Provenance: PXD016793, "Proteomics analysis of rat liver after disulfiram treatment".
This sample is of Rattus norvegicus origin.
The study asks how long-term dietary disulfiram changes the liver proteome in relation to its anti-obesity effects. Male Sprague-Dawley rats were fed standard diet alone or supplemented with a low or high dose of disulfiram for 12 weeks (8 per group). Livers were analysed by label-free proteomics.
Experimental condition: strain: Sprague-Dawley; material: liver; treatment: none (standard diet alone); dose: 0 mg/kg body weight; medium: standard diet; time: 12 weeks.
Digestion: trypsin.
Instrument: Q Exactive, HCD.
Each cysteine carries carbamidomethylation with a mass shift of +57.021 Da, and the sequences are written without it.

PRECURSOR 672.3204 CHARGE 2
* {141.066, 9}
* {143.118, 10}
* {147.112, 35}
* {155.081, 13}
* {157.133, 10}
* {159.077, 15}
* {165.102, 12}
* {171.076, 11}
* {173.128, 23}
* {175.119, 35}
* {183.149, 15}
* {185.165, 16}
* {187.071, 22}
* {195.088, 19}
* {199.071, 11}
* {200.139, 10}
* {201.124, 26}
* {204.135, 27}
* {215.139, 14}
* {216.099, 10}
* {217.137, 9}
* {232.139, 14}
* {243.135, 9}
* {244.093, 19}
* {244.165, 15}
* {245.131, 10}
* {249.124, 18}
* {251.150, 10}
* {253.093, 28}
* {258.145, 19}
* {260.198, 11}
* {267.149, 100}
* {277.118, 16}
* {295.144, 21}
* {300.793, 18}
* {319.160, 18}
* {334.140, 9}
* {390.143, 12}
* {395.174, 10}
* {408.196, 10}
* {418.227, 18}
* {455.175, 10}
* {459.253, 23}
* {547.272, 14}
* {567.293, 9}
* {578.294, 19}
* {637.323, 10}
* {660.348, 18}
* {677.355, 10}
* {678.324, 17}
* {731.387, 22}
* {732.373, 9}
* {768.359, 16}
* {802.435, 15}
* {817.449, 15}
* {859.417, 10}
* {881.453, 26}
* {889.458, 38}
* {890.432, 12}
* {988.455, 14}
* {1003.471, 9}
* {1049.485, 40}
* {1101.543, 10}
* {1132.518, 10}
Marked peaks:
- 147.112: y(1)
- 204.135: y(2)
- 319.160: y(3)
- 418.227: y(4)
- 547.272: y(5)
- 660.348: y(6)
- 731.387: y(7)
- 802.435: y(8)
- 889.458: y(9)
- 1049.485: y(10)
- 295.144: b(2)
- 455.175: b(3)
- 267.149: a(2)
- 390.143: internal CSAA
Possible identities:
* FFCSAALEVDGK (almost certain, 99%)
Mods: only the fixed ones | Monoisotopic mass: 1342.6227 Da | Share of listed intensity explained: 35% | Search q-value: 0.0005 | Measured neutral mass: 1342.626 Da | Residues the ladder does not order: none